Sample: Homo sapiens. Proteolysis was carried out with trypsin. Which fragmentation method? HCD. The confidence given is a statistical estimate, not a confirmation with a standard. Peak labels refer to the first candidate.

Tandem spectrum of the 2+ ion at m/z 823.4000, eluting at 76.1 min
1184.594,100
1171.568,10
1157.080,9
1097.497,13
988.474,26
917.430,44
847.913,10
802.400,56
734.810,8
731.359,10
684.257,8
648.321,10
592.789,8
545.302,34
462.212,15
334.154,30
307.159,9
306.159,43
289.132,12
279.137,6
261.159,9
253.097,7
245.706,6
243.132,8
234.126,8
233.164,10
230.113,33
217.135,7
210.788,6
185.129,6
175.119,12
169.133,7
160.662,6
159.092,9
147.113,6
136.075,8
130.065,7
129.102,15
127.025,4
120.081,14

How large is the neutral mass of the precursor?
The expression (m/z − 1.00728) × 2 evaluates to 1644.785 Da.

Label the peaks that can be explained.
1184.594	y12
802.400	y8
917.430	y9
306.159	a2
545.302	y5
334.154	b2
988.474	y10
462.212	b3
120.081	imm. F
175.119	y1
731.359	y7
648.321	y13-NH3(2+)
159.092	imm. W
592.789	y12(2+)

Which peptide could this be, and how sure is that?
WFQPVAN(+0.98)AADAEAVR - 0.99

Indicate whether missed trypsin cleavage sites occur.
None were missed.